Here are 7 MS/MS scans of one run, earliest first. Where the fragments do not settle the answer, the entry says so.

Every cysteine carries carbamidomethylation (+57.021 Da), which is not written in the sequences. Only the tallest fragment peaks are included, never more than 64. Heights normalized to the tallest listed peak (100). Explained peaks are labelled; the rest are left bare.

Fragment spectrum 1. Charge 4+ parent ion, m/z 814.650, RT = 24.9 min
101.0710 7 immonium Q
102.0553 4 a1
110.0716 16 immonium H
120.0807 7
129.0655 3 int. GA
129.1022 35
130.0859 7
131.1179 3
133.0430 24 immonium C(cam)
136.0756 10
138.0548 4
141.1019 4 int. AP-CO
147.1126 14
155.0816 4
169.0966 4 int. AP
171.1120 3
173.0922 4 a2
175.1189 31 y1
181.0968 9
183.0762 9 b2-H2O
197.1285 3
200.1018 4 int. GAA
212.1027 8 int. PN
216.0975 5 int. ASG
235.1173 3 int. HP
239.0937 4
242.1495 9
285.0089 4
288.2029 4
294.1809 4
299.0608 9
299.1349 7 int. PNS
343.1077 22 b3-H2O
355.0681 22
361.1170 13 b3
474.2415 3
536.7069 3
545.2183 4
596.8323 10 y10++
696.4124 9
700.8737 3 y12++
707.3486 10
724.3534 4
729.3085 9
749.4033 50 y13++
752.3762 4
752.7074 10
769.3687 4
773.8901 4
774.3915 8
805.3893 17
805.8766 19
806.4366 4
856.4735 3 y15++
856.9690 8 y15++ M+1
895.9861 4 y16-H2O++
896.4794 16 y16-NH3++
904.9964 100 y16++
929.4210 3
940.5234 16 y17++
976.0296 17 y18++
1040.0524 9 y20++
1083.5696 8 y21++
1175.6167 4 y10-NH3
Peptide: EACPNSSASNASGAAAPTLPAHPSTLTHPQRR at M+1
P(correct): 90%
Protein's organism: Homo sapiens

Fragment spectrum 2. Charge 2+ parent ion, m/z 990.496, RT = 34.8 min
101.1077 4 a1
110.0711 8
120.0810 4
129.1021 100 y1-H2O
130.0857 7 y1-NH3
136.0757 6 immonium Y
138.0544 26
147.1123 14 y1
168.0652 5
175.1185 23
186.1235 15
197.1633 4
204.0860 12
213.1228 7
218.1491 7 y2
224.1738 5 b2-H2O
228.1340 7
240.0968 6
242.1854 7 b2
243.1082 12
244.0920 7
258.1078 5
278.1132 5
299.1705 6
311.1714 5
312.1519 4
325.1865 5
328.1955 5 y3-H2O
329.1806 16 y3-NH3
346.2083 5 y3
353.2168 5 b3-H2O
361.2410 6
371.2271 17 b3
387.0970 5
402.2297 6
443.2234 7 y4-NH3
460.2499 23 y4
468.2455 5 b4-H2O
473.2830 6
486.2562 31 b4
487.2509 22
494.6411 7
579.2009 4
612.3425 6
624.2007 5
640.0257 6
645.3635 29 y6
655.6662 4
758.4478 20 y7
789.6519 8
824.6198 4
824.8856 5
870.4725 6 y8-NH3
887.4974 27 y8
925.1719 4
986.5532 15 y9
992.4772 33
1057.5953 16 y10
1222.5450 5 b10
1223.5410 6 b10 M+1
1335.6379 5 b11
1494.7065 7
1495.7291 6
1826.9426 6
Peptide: KLEN(+0.98)CNYAVELGKNQAK
P(correct): 60%
Competing matches: KLENCN(+0.98)YAVELGKNQAK (35%)
The site of the modification is ambiguous.
Protein's organism: Homo sapiens

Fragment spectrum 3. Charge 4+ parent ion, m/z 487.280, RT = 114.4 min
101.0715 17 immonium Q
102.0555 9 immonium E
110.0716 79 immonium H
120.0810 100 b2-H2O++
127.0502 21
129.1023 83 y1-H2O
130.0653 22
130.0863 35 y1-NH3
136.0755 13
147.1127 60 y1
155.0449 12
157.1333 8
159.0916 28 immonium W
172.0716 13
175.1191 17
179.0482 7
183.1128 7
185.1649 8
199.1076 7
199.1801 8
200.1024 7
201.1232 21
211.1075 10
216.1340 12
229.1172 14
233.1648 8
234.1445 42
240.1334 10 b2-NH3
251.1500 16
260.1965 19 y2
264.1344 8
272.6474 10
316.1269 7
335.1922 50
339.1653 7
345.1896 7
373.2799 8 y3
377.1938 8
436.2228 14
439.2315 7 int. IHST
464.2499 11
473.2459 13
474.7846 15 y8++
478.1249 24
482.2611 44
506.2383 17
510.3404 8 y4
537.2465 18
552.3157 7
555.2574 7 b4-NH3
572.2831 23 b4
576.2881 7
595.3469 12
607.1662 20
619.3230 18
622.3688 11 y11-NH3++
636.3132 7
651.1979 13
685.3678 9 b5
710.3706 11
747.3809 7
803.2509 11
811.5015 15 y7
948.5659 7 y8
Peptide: KQEWIQAIHSTIHLLK at M+1
P(correct): 85%
Protein's organism: Homo sapiens

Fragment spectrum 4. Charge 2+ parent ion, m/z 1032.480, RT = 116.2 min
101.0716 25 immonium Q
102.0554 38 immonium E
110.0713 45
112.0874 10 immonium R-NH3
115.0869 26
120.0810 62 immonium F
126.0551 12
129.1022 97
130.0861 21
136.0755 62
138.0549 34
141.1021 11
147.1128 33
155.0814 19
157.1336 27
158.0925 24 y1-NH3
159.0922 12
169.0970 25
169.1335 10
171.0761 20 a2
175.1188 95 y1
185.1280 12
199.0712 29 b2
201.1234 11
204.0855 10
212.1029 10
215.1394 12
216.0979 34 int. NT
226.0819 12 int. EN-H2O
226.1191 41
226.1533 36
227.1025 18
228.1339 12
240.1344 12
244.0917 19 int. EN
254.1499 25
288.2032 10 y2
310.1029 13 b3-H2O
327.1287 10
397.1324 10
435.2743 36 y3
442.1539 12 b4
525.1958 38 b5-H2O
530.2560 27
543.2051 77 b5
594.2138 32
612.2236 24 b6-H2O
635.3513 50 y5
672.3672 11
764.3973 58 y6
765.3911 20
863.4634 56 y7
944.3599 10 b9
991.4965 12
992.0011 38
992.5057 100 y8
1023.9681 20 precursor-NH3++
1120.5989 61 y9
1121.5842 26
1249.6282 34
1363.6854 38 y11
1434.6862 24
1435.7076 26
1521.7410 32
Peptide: (-17.03)-QSENTSANEKEVEAEFLR
P(correct): 99%
Protein's organism: Homo sapiens

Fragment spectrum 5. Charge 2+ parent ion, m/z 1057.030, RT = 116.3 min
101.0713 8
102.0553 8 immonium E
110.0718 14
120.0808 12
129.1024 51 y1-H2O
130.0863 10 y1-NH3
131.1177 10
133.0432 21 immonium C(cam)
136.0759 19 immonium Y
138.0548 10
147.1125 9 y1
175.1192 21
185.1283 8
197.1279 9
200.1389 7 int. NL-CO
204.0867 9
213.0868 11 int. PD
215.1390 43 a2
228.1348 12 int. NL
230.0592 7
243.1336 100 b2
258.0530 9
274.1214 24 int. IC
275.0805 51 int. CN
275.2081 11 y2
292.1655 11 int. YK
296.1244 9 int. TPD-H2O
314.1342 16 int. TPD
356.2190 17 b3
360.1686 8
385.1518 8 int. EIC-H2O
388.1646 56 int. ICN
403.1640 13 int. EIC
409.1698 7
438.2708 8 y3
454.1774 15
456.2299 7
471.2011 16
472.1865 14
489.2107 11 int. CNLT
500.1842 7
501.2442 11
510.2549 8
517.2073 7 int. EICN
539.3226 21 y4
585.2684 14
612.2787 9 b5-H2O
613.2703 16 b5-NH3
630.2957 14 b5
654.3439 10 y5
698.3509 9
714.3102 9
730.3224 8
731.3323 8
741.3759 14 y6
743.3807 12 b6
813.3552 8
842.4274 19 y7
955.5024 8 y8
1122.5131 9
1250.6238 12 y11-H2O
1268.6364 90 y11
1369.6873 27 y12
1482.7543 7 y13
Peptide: LEICNLTPDTLTSDTYKK at M+1
P(correct): 90%
Protein's organism: Homo sapiens

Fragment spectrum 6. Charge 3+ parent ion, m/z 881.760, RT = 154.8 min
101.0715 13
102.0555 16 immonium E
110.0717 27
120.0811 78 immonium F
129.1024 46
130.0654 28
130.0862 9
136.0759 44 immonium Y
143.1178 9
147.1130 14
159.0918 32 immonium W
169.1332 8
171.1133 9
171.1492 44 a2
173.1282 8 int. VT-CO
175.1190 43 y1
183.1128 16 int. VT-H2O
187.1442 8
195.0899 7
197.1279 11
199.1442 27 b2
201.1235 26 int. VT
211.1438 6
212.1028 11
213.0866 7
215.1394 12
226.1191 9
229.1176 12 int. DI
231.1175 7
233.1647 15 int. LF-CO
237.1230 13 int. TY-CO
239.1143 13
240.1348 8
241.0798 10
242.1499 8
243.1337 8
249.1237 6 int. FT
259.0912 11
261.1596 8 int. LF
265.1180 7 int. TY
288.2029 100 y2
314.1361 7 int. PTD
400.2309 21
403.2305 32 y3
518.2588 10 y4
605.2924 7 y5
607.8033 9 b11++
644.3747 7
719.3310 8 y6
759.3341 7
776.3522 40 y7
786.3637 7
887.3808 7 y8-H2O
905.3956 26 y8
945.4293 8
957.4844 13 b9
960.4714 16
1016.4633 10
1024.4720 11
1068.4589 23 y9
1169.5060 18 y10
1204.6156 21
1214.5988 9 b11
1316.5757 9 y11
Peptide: VVTEKSPTDWALFTYEGNSN(+0.98)DIR
P(correct): 99%
Protein's organism: Homo sapiens

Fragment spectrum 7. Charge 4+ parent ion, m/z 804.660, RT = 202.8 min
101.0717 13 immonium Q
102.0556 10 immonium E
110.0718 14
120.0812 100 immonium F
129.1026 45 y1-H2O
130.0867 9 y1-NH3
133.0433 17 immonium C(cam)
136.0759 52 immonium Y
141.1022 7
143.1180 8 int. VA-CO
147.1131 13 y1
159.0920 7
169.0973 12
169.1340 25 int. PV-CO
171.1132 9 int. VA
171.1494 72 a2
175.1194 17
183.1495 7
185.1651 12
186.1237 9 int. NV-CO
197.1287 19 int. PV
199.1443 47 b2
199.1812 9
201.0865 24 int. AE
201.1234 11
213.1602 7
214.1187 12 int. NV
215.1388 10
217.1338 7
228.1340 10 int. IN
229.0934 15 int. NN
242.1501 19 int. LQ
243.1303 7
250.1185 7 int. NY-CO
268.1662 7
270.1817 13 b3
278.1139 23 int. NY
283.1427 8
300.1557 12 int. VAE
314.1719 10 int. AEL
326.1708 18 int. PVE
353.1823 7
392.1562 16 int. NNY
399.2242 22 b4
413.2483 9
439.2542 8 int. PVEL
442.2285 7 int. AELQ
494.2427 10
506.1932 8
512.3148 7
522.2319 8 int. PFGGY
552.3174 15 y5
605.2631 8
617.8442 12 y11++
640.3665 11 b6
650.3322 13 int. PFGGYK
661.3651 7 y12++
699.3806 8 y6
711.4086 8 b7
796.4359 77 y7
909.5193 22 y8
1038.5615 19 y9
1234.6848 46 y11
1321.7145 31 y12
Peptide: VVAELQAGTCFINNYNVSPVELPFGGYKK at M+1
P(correct): 30%
Competing matches: VVAELQAGTCFIN(+0.98)NYNVSPVELPFGGYKK (20%); VVAELQAGTCFINN(+0.98)YNVSPVELPFGGYKK (20%); VVAELQAGTCFINNYN(+0.98)VSPVELPFGGYKK (20%)
Protein's organism: Homo sapiens

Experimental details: The material is from Homo sapiens. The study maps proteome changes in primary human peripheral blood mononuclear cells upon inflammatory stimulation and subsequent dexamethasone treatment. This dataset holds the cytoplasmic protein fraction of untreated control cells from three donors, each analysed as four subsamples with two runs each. Sample details: material: peripheral blood mononuclear cells; treatment: untreated control; extract: cytoplasmic proteins; method: LC-MS/MS, Q Exactive. Protein digestion was performed with trypsin. For these spectra the fragmentation method was HCD.